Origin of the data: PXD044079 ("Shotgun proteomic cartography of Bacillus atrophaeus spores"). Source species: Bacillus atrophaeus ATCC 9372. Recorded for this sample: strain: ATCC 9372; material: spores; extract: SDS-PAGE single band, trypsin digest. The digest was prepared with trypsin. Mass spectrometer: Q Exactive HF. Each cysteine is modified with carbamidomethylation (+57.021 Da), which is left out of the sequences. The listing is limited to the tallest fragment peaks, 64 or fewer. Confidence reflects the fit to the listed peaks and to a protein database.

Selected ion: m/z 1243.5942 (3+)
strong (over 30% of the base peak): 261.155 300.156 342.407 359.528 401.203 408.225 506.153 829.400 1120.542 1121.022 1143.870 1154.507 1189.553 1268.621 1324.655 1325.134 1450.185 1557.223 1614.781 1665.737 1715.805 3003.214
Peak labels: 261.155 y(2) +NK | 408.225 y(3) +F | 1120.542 y(21)++ | 1324.655 y(25)++ | 1143.870 y(32)+++ | 300.156 b(3) +ADI | 401.203 b(4) +T
Peptide: ADITTDDVSYISAHGTGTQANDKAESFAVNQLFNK
Conf.: tentative, 60%
Neutral mass: 3727.761 Da